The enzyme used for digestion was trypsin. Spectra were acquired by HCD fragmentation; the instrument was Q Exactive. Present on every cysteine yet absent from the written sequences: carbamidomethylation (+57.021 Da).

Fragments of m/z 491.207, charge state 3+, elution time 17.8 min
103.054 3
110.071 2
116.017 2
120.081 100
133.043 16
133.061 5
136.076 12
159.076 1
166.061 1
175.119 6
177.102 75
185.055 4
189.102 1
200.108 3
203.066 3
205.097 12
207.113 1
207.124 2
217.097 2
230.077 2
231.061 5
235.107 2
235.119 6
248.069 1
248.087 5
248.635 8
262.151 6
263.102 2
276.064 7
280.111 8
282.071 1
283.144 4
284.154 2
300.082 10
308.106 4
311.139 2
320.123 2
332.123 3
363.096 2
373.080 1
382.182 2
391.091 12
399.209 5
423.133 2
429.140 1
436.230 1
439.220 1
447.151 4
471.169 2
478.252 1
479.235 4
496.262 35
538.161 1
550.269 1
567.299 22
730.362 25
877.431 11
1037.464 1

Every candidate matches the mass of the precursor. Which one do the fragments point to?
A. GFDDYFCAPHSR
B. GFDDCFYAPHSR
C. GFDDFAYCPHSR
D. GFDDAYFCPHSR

Chosen: B (GFDDCFYAPHSR). Count the b and y ions that match: 11 for A, 14 for B, 9 for C and 9 for D.

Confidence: confident
Matched peaks: 110.071: imm. H, 120.081: imm. F, 133.043: imm. C(cam), 136.076: imm. Y, 175.119: y1, 177.102: a2, 200.108: y3++, 203.066: internal DD-CO, 205.097: b2, 207.113: internal YA-CO, 207.124: internal PH-CO, 231.061: internal DD, 235.107: internal YA, 235.119: internal PH, 248.069: internal DC-CO, 248.635: y4++, 262.151: y2, 263.102: internal FD, 276.064: internal DC, 280.111: internal CF-CO, 283.144: internal FY-CO, 284.154: y5++, 308.106: internal CF, 311.139: internal FY, 320.123: b3, 382.182: y3-NH3, 391.091: internal DDC, 399.209: y3, 423.133: internal DCF, 439.220: y7++, 471.169: internal CFY, 478.252: y4-H2O, 479.235: y4-NH3, 496.262: y4, 538.161: internal FDDC, 550.269: y5-NH3, 567.299: y5, 730.362: y6, 877.431: y7, 1037.464: y8